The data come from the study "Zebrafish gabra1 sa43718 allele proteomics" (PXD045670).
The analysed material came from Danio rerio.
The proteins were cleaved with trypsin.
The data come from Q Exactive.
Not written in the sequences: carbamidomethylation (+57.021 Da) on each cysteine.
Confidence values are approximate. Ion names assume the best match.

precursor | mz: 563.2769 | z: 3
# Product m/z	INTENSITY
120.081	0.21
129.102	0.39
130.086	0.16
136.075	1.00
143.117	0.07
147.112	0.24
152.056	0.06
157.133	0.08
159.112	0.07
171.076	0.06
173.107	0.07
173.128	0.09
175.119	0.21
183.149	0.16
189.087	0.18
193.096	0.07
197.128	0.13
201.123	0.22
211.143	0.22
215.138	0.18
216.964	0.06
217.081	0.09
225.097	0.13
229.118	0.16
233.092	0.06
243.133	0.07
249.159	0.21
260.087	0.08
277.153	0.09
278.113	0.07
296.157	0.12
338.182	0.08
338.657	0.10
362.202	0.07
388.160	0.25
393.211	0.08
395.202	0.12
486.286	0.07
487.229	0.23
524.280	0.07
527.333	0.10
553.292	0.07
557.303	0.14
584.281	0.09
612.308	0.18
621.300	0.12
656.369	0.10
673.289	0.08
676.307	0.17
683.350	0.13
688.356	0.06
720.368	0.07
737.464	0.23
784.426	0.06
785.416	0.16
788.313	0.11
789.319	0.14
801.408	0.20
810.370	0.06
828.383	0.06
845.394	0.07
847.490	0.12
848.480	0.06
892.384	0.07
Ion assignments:
175.119,y1
676.307,y5
338.657,y5++
892.384,y7
225.097,b2
388.160,b3
487.229,b4
584.281,b5
683.350,b6
612.308,y5-CH4SO
828.383,y7-CH4SO
136.075,imm Y
Sequences that fit: {"SHYVPVLDTPEM[Oxidation]QR": "85%", "SHYVPVLDTP[Oxidation]EMQR": "10%"}
Modifications: oxidation on M12 | Share of listed intensity explained: 30% | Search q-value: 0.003 | Species: Danio rerio | Observed mass: 1686.809 Da | Termini: one end was not made by the enzyme